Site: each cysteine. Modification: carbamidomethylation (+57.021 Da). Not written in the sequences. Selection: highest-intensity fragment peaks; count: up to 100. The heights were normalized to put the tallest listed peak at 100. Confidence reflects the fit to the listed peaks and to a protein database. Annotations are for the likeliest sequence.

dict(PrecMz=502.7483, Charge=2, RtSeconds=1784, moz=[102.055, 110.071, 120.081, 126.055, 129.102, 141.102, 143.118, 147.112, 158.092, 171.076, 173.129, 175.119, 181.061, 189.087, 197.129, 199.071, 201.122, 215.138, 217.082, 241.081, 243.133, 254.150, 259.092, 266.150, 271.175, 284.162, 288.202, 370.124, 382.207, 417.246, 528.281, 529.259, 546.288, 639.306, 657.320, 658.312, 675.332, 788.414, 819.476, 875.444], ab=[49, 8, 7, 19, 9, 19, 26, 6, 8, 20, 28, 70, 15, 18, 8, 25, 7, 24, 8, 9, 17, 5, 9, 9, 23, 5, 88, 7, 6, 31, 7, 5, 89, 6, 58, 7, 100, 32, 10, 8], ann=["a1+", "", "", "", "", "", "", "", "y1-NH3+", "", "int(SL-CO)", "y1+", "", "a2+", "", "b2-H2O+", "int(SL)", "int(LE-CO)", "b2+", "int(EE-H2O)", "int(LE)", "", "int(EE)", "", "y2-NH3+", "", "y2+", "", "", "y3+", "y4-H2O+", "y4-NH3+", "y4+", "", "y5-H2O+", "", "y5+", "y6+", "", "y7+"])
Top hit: ESLEEEIR 99%
Mods: none
Chemical formula: C41H69N11O18
Monoisotopic mass: 1003.4822 Da
Explained intensity: 79%
Bonds covered: 7 of 7
Observed mass: 1003.482 Da
Residues whose order the peaks leave open: none

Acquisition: The biological material was derived from Homo sapiens. Conditions of this sample: material: brain tumor tissue lysate; treatment: immunoprecipitation with anti-ANXA2 antibody; extract: ANXA2 immunoprecipitate, SDS-PAGE separated. The peptides come from proteins digested with trypsin. Run on Q Exactive, fragmented with HCD.